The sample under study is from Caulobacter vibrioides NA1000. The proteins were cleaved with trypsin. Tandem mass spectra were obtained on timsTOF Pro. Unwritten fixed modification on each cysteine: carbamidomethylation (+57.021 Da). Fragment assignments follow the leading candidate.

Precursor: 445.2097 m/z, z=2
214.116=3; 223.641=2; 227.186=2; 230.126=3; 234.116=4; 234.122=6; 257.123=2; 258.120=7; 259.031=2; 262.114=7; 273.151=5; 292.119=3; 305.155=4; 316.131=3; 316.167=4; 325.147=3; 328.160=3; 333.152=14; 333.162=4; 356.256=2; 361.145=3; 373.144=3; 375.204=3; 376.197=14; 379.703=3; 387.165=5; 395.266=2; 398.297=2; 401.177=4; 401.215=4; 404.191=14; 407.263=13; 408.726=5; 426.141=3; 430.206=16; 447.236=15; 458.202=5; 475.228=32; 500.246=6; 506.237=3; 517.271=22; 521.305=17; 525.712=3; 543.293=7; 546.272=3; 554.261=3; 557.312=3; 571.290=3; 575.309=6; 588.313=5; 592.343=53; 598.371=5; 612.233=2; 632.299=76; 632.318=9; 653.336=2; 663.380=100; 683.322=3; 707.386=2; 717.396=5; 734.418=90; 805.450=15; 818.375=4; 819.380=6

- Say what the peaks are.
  [(230.13, "a2"), (258.12, "b2"), (373.14, "b3"), (387.17, "y3-NH3"), (401.18, "y6-NH3++"), (404.19, "y3"), (500.25, "y4-NH3"), (517.27, "y4"), (632.30, "y5"), (818.38, "y6")]

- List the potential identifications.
  AWDLNDR, probability 90%